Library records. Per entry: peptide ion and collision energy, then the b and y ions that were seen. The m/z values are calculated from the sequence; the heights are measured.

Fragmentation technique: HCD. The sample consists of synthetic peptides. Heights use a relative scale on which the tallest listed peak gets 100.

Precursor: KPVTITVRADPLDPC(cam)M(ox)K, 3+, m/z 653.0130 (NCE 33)
147.113	26	y1
226.155	12	b2
294.148	20	y2
325.223	11	b3
390.175	9	y6++
454.179	8	y3
541.322	32	b10++
551.232	100	y4
646.390	5	b12++
666.259	5	y5
703.904	35	b13++
709.842	5	y12++
766.384	7	y13++
816.908	16	y14++
832.445	7	b15++
866.442	10	y15++
876.395	27	y7
914.968	17	y16++
1081.636	6	b10

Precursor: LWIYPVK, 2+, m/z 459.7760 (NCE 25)
147.113	5	y1
246.181	1	y2
300.171	50	b2
310.194	1	y5++
343.234	42	y3
403.234	7	y6++
413.255	4	b3
506.297	27	y4
576.318	1	b4
619.381	100	y5
673.371	1	b5
772.439	1	b6
805.461	34	y6

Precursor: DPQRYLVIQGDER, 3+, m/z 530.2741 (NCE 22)
213.087	1	b2
302.638	13	y5++
304.162	20	y2
330.659	6	b5++
359.180	37	y6++
387.201	38	b6++
408.714	6	y7++
419.188	5	y3
436.735	76	b7++
476.210	75	y4
493.277	33	b8++
497.247	4	b4
557.306	18	b9++
585.817	2	b10++
604.269	100	y5
624.838	5	y10++
660.310	11	b5
688.868	8	y11++
717.353	59	y6
773.394	35	b6
816.421	25	y7
872.462	87	b7
985.547	17	b8

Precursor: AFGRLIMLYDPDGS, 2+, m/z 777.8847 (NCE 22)
219.113	2	b2
375.151	100	y4
490.178	53	y5
545.319	2	b5
590.813	5	b10++
639.339	4	b11++
653.241	17	y6
658.404	26	b6
668.832	4	y12++
696.853	15	b12++
725.363	12	b13++
766.325	15	y7
789.444	26	b7
897.366	13	y8
902.528	37	b8
1065.591	53	b9
1180.618	81	b10
1392.698	3	b12

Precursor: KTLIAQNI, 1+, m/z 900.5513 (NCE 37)
230.150	51	b2
246.145	49	y2
343.234	100	b3
456.318	62	b4
527.355	37	b5
655.414	46	b6

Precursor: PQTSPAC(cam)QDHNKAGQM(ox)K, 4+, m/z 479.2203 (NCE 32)
147.113	16	y1
226.119	33	b2
294.148	20	y2
414.198	100	b4
465.235	34	y8++
479.228	44	y4
500.894	46	y13+++
522.748	19	y9++
550.265	17	y5
586.777	23	y10++
666.793	66	y11++
702.311	20	y12++
750.838	32	y13++

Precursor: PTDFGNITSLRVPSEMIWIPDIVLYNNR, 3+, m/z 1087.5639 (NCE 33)
175.119	24	y1
199.108	11	b2
289.162	15	y2
314.135	23	b3
461.203	6	b4
552.296	7	y9++
566.268	9	y4
632.267	6	b6
679.352	15	y5
743.388	5	b14++
745.352	9	b7
778.421	12	y6
807.910	15	b15++
873.430	20	b16++
891.505	23	y7
929.972	10	b17++
1006.532	8	y8
1023.012	8	b18++
1079.554	9	b19++
1103.584	100	y9
1216.668	12	y10
1258.670	7	y21++
1301.685	8	b12
1402.748	14	y11

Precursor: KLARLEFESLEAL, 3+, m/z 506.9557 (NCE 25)
132.102	57	y1
203.139	37	y2
242.186	2	b2
313.223	1	b3
332.182	1	y3
429.763	1	b7++
469.325	1	b4
494.285	2	b8++
537.801	15	b9++
582.409	1	b5
594.343	32	b10++
658.864	100	b11++
694.383	65	b12++
711.451	1	b6
858.520	1	b7
987.562	1	b8
1074.594	1	b9
1187.678	1	b10

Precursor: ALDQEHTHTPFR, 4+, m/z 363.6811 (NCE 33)
175.119	100	y1
185.128	10	b2
210.124	11	y3++
322.187	13	y2
419.240	87	y3
448.230	7	y7++
520.288	40	y4
634.294	15	y10++
657.347	29	y5
758.394	26	y6
895.453	12	y7

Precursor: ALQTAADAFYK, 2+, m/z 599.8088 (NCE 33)
147.113	25	y1
185.128	38	b2
310.176	45	y2
313.187	17	b3
393.195	4	y7++
414.235	5	b4
457.245	27	y3
528.282	45	y4
643.309	38	y5
714.346	63	y6
785.383	62	y7
886.430	100	y8
1014.489	25	y9

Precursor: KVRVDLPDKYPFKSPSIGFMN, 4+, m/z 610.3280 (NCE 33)
133.061	100	y1
264.101	18	y2
299.687	2	b5++
356.229	3	b6++
384.272	2	b3
404.756	3	b7++
462.269	7	b8++
526.317	20	b9++
598.367	20	b5
607.848	32	b10++
656.375	5	b11++
676.714	7	b18+++
711.451	13	b6
725.737	4	b19+++
729.909	3	b12++
769.417	3	b20+++
793.956	3	b13++
837.472	5	b14++
923.531	14	b8
1014.568	12	b18++
1051.626	6	b9
1088.102	9	b19++
1214.689	5	b10

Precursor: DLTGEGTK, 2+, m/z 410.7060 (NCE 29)
147.113	12	y1
229.118	16	b2
246.127	6	y5++
248.160	6	y2
305.182	20	y3
330.166	1	b3
434.225	7	y4
491.246	31	y5
592.294	100	y6

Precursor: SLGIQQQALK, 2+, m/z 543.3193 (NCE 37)
147.113	28	y1
201.123	65	b2
258.145	71	b3
260.197	17	y2
331.234	23	y3
358.208	2	y6++
371.229	2	b4
459.293	23	y4
587.351	24	y5
715.410	58	y6
828.494	10	y7
885.515	100	y8